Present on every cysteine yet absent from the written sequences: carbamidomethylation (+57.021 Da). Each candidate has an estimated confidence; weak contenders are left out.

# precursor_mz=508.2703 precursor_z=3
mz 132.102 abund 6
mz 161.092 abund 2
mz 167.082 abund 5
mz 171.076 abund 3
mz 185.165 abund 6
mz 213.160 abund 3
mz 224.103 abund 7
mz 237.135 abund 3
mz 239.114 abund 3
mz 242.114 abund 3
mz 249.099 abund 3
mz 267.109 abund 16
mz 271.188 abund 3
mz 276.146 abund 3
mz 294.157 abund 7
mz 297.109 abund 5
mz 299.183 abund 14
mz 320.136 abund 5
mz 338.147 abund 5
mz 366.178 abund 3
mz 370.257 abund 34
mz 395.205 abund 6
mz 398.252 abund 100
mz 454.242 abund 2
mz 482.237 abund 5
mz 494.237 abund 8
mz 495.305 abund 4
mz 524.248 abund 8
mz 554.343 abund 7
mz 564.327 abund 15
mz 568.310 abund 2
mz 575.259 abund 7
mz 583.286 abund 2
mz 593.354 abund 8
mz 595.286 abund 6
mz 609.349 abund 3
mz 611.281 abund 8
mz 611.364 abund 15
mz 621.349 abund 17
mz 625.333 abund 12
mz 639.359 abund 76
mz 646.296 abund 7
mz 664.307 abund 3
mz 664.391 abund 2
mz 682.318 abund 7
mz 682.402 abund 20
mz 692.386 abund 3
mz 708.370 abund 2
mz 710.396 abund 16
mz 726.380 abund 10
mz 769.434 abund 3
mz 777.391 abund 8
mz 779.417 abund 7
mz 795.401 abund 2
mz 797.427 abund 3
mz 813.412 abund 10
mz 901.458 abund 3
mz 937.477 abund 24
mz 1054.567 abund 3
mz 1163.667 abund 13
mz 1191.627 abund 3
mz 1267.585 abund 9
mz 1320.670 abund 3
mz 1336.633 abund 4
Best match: RAAVPSGASTGVHEAL
Confidence: secure
Theoretical neutral mass: 1521.7900 Da; Matched intensity: 72%
Peak annotations:
mz 132.102 abund 6 = y1
mz 161.092 abund 2 = ?
mz 167.082 abund 5 = ?
mz 171.076 abund 3 = ?
mz 185.165 abund 6 = ?
mz 213.160 abund 3 = ?
mz 224.103 abund 7 = int. PSG-H2O
mz 237.135 abund 3 = int. VH
mz 239.114 abund 3 = int. HE-CO
mz 242.114 abund 3 = int. PSG
mz 249.099 abund 3 = int. HE-H2O
mz 267.109 abund 16 = int. HE
mz 271.188 abund 3 = a3
mz 276.146 abund 3 = ?
mz 294.157 abund 7 = int. GVH
mz 297.109 abund 5 = ?
mz 299.183 abund 14 = b3
mz 320.136 abund 5 = int. HEA-H2O
mz 338.147 abund 5 = int. HEA
mz 366.178 abund 3 = int. VHE
mz 370.257 abund 34 = a4
mz 395.205 abund 6 = int. TGVH
mz 398.252 abund 100 = b4
mz 454.242 abund 2 = ?
mz 482.237 abund 5 = ?
mz 494.237 abund 8 = ?
mz 495.305 abund 4 = b5
mz 524.248 abund 8 = ?
mz 554.343 abund 7 = ?
mz 564.327 abund 15 = b6-H2O
mz 568.310 abund 2 = y5
mz 575.259 abund 7 = ?
mz 583.286 abund 2 = ?
mz 593.354 abund 8 = ?
mz 595.286 abund 6 = ?
mz 609.349 abund 3 = ?
mz 611.281 abund 8 = ?
mz 611.364 abund 15 = a7
mz 621.349 abund 17 = b7-H2O
mz 625.333 abund 12 = y6
mz 639.359 abund 76 = b7
mz 646.296 abund 7 = ?
mz 664.307 abund 3 = ?
mz 664.391 abund 2 = ?
mz 682.318 abund 7 = ?
mz 682.402 abund 20 = a8
mz 692.386 abund 3 = b8-H2O
mz 708.370 abund 2 = y7-H2O
mz 710.396 abund 16 = b8
mz 726.380 abund 10 = y7
mz 769.434 abund 3 = a9
mz 777.391 abund 8 = ?
mz 779.417 abund 7 = b9-H2O
mz 795.401 abund 2 = y8-H2O
mz 797.427 abund 3 = b9
mz 813.412 abund 10 = y8
mz 901.458 abund 3 = ?
mz 937.477 abund 24 = ?
mz 1054.567 abund 3 = b12
mz 1163.667 abund 13 = ?
mz 1191.627 abund 3 = b13
mz 1267.585 abund 9 = ?
mz 1320.670 abund 3 = b14
mz 1336.633 abund 4 = ?

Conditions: Organism: Caenorhabditis elegans. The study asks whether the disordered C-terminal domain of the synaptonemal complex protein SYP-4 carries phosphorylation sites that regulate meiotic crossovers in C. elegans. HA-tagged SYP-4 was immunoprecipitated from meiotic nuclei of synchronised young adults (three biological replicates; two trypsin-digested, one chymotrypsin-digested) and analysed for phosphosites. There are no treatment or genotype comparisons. Proteins were subjected to digestion with chymotrypsin.